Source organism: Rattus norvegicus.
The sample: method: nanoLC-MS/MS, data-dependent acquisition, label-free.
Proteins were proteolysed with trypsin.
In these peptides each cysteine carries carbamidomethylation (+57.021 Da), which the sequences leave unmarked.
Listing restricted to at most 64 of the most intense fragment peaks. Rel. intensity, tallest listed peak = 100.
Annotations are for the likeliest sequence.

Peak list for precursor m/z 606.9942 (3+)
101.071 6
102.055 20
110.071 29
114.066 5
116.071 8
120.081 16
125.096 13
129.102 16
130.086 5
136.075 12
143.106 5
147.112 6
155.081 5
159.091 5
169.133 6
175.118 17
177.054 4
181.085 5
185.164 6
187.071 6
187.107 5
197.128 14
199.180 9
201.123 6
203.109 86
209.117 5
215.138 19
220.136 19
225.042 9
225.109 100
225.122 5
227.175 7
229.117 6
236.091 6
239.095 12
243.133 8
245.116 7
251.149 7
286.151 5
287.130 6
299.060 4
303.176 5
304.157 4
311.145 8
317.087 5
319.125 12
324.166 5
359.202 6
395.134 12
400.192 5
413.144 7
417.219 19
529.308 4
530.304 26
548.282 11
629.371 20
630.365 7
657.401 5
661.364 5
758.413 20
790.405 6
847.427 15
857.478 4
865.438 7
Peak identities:
- 110.071: H immonium
- 530.304: y4
- 758.413: y6
- 102.055: a1
- 629.371: y5
- 417.219: y3
- 215.138: a2
- 175.118: y1
- 847.427: b8-H2O
- 548.282: b5-H2O
- 243.133: b2
- 865.438: b8
- 790.405: b7-H2O
- 101.071: Q immonium
- 324.166: internal SVH
- 400.192: y3-NH3
- 286.151: y2-NH3
- 225.122: b2-H2O
- 303.176: y2
- 661.364: b6-H2O
- 857.478: y7
Proposed sequence: ELSVHLEGPVEVLNQR
Conf.: 99%
Chemical formula: C79H131N23O26
Mass error: -1.5 ppm
Intensity explained: 34%
Cleavages seen: 9 of 15
Protein: Desmocollin 2 (Dsc2, D3ZJR7)
Residues: 108-123
Order not shown by the fragments: E1-L2, S3-G8